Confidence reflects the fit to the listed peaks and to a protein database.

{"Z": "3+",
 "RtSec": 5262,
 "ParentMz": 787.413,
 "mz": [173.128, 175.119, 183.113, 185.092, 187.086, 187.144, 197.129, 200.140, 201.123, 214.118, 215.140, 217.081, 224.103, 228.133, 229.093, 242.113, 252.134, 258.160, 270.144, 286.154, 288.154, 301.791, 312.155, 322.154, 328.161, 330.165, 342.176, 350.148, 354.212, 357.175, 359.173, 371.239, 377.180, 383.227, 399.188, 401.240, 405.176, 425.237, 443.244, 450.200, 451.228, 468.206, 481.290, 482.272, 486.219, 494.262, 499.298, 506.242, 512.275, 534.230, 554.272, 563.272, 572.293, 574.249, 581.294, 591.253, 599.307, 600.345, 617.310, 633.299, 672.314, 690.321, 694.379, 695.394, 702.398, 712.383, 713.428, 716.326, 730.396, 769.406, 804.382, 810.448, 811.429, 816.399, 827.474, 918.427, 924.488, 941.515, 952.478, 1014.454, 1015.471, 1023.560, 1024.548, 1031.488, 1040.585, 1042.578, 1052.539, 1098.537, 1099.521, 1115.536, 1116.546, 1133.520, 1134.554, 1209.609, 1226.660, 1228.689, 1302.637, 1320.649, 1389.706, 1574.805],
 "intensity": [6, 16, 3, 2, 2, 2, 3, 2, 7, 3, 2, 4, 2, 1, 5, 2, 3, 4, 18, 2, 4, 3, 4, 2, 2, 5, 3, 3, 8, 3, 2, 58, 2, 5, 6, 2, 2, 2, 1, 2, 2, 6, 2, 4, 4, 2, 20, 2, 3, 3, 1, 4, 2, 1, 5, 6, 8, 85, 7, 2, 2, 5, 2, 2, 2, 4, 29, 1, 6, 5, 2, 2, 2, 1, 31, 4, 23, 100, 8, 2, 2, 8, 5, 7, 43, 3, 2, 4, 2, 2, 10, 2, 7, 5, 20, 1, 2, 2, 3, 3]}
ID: LSSLSELGPSYWVNNLTQPVR
P(correct): 99%
Mods: none
Calculated mass: 2359.2172 Da
Explained intensity: 82%
Bonds covered: 14 of 20
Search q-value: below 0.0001
Source protein: Polyketide synthase protein (SMACR_07685, A0A8S8ZY07)
Organism: Sordaria macrospora
Order not shown by the fragments: L1-S2, S5-E6, G8-Y11, P19-V20
Assignments:
173.128 a2
175.119 y1
183.113 b2-H2O
185.092 int PS
187.144 int LT-CO
197.129 int PV
200.140 int NL-CO
201.123 b2
214.118 int VN
215.140 int LT
217.081 int SE
224.103 int GPS-H2O
228.133 int NL
229.093 int NN
242.113 int GPS
258.160 int WV-CO
270.144 b3-H2O
286.154 int WV
288.154 b3
312.155 int LSE-H2O
322.154 int YW-CO
328.161 int VNN
330.165 int LSE
342.176 int NNL
350.148 int YW
354.212 y3-NH3
371.239 y3
383.227 b4-H2O
401.240 b4
405.176 int GPSY
481.290 y4-H2O
482.272 y4-NH3
499.298 y4
512.275 y9-NH3++
534.230 int PSYW
599.307 b6-H2O
600.345 y5
617.310 b6
633.299 int PSYWV
702.398 a7
712.383 b7-H2O
713.428 y6
730.396 b7
769.406 b8-H2O
810.448 y7-NH3
827.474 y7
924.488 y8-NH3
941.515 y8
1023.560 y9-NH3
1040.585 y9
1116.546 b11-H2O
1134.554 b11
1226.660 y10
1302.637 b12-H2O
1320.649 b12

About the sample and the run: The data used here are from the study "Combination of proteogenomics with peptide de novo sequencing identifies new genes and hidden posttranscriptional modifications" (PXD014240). Sample species: Sordaria macrospora. Proteolysis: trypsin.